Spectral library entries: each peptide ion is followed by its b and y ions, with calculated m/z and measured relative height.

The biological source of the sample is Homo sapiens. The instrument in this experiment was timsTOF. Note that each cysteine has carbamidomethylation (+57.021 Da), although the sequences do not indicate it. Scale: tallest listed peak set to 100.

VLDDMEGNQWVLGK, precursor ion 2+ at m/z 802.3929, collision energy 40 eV
328.187 [64.6%] [b3]
416.287 [100.0%] [y4]
443.214 [79.7%] [b4]
602.366 [74.7%] [y5]
730.425 [84.8%] [y6]
901.489 [64.6%] [y8]
1030.532 [58.3%] [y9]
1276.599 [12.7%] [y11]
1391.626 [41.8%] [y12]

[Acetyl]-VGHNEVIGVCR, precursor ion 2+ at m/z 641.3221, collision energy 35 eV
336.167 [67.6%] [b3]
434.218 [99.1%] [y3]
491.239 [100.0%] [y4]
678.321 [47.8%] [b6]
791.405 [72.1%] [b7]
848.426 [99.1%] [b8]
1083.536 [73.9%] [y9]

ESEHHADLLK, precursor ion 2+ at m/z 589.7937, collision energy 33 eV
373.281 [47.0%] [y3]
483.183 [35.0%] [b4]
488.308 [37.6%] [y4]
559.345 [80.3%] [y5]
620.242 [22.2%] [b5]
691.279 [60.7%] [b6]
696.404 [100.0%] [y6]
806.306 [85.4%] [b7]
833.463 [37.6%] [y7]
919.390 [62.4%] [b8]
1032.474 [17.1%] [b9]

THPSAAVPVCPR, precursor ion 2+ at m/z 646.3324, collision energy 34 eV
239.114 [84.9%] [b2]
565.273 [47.5%] [b6]
628.324 [72.7%] [y5]
664.341 [100.0%] [b7]
727.392 [9.1%] [y6]
798.429 [43.4%] [y7]
869.466 [49.5%] [y8]
956.498 [67.7%] [y9]
1053.551 [63.6%] [y10]

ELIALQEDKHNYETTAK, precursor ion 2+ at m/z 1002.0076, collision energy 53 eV
356.218 [84.8%] [b3]
420.245 [62.0%] [y4]
427.255 [77.2%] [b4]
712.351 [65.8%] [y6]
826.394 [77.2%] [y7]
963.453 [100.0%] [y8]
1091.548 [75.9%] [y9]

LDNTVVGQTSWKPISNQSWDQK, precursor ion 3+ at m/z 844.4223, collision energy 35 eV
343.161 [77.9%] [b3]
444.209 [51.7%] [b4]
543.277 [46.2%] [b5]
601.794 [44.8%] [y10 2+]
642.346 [41.4%] [b6]
663.310 [35.2%] [y5]
665.841 [57.2%] [y11 2+]
758.881 [67.6%] [y12 2+]
802.397 [41.4%] [y13 2+]
827.426 [73.8%] [b8]
905.411 [25.5%] [y7]
916.950 [59.3%] [y15 2+]
928.473 [20.0%] [b9]
945.461 [100.0%] [y16 2+]
992.443 [62.1%] [y8]
994.995 [60.0%] [y17 2+]
1015.505 [17.9%] [b10]
1044.529 [38.6%] [y18 2+]
1095.053 [35.2%] [y19 2+]
1105.527 [30.3%] [y9]
1152.074 [34.5%] [y20 2+]
1201.585 [51.7%] [b11]
1202.580 [29.0%] [y10]
1209.588 [87.6%] [y21 2+]

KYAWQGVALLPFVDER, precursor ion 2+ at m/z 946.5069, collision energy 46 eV
292.166 [88.2%] [b2]
518.257 [82.4%] [y4]
549.282 [30.9%] [b4]
665.325 [83.8%] [y5]
762.378 [100.0%] [y6]
833.430 [20.6%] [b7]
875.462 [57.4%] [y7]
904.468 [39.7%] [b8]
1059.583 [54.4%] [y9]
1130.636 [79.4%] [b10]
1158.652 [13.2%] [y10]
1215.673 [64.7%] [y11]

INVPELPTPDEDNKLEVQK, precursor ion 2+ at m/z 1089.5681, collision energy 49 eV
327.203 [74.1%] [b3]
374.240 [70.6%] [y3]
553.298 [85.9%] [b5]
666.382 [100.0%] [b6]
858.504 [54.1%] [y7]
973.531 [36.5%] [y8]
1512.754 [10.6%] [y13]

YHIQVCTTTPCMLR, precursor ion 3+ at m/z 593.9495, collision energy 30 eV
301.130 [18.7%] [b2]
338.667 [28.2%] [y5 2+]
389.191 [18.7%] [y6 2+]
414.214 [13.6%] [b3]
419.243 [44.2%] [y3]
542.272 [32.3%] [b4]
579.274 [18.7%] [y4]
641.341 [14.8%] [b5]
676.327 [100.0%] [y5]
777.375 [38.3%] [y6]
801.371 [15.1%] [b6]
878.422 [13.6%] [y7]
902.419 [4.5%] [b7]
979.470 [15.4%] [y8]
1003.467 [23.1%] [b8]

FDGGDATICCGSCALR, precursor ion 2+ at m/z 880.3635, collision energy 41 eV
377.146 [41.7%] [b4]
492.173 [38.1%] [b5]
519.271 [48.2%] [y4]
563.210 [100.0%] [b6]
606.303 [33.3%] [y5]
663.324 [36.3%] [y6]
664.257 [20.2%] [b7]
777.341 [39.9%] [b8]
823.355 [50.0%] [y7]
937.372 [26.2%] [b9]
983.386 [41.7%] [y8]
1096.470 [36.9%] [y9]
1197.517 [22.6%] [y10]
1268.554 [26.8%] [y11]

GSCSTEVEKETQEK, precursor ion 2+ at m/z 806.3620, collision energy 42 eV
276.155 [31.1%] [y2]
305.091 [51.1%] [b3]
392.123 [46.9%] [b4]
404.214 [30.0%] [y3]
493.171 [68.9%] [b5]
505.262 [36.8%] [y4]
622.214 [46.9%] [b6]
634.304 [100.0%] [y5]
721.282 [21.1%] [b7]
762.399 [80.5%] [y6]
850.325 [23.7%] [b8]
891.442 [23.2%] [y7]
978.420 [24.2%] [b9]
990.510 [33.7%] [y8]
1107.462 [11.1%] [b10]
1119.553 [26.3%] [y9]
1208.510 [30.5%] [b11]
1220.600 [10.0%] [y10]
1307.633 [18.9%] [y11]
1336.568 [32.6%] [b12]
1465.611 [5.3%] [b13]
1467.663 [21.6%] [y12]

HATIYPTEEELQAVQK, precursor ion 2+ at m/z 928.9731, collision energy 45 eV
209.103 [61.4%] [b2]
275.171 [62.0%] [y2]
310.151 [15.2%] [b3]
374.240 [53.2%] [y3]
423.235 [45.6%] [b4]
445.277 [26.3%] [y4]
586.298 [100.0%] [b5]
686.420 [35.1%] [y6]
784.399 [32.7%] [b7]
815.462 [48.5%] [y7]
913.441 [18.1%] [b8]
944.505 [19.9%] [y8]
1073.547 [26.9%] [y9]
1171.527 [23.4%] [b10]
1271.648 [53.8%] [y11]
1284.611 [14.0%] [b11]
1412.669 [21.1%] [b12]
1434.711 [31.0%] [y12]
1648.843 [17.5%] [y14]

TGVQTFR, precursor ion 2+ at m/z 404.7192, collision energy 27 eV
322.187 [29.9%] [y2]
423.235 [91.5%] [y3]
551.294 [100.0%] [y4]
650.362 [26.6%] [y5]
707.383 [36.2%] [y6]